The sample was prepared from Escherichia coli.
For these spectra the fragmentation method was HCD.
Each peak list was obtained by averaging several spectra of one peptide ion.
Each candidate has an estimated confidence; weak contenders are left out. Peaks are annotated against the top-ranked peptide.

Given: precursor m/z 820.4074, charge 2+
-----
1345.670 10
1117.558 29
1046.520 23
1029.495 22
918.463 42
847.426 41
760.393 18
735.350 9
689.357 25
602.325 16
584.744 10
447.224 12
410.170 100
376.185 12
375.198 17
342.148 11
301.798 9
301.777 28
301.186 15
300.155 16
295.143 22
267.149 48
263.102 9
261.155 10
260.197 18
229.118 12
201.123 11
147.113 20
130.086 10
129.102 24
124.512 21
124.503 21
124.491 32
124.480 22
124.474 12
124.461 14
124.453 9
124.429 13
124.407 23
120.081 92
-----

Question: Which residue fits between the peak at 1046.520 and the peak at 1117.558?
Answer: Between the peaks lies a gap of 71.038, matching alanine (A), for which the residue mass is 71.037.

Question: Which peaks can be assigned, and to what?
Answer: 410.170 (b3), 120.081 (imm. F), 267.149 (a2), 918.463 (y10), 847.426 (y9), 1117.558 (y12), 689.357 (y7), 129.102 (y1-H2O), 1046.520 (y11), 295.143 (b2), 1029.495 (y11-NH3), 147.113 (y1), 760.393 (y8), 375.198 (y3), 300.155 (internal DLA), 602.325 (y6), 447.224 (internal FDLA), 229.118 (internal DL), 376.185 (internal FDL), 201.123 (internal DL-CO), 261.155 (y2), 1345.670 (y14), 130.086 (y1-NH3), 263.102 (internal FD)

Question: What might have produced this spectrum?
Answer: FFDLAQASASGGLNNK (prob. 99%)

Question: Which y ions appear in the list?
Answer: y1, y2, y3, y6, y7, y8, y9, y10, y11, y12 and y14.

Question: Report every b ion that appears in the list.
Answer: b2 and b3.

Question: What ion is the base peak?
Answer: Peak at m/z 410.170, assigned b3: the first 3 residues (FFD), charge 1+.

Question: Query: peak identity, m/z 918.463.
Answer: m/z 918.463, ion y10, the last 10 residues (ASASGGLNNK), charge 1+.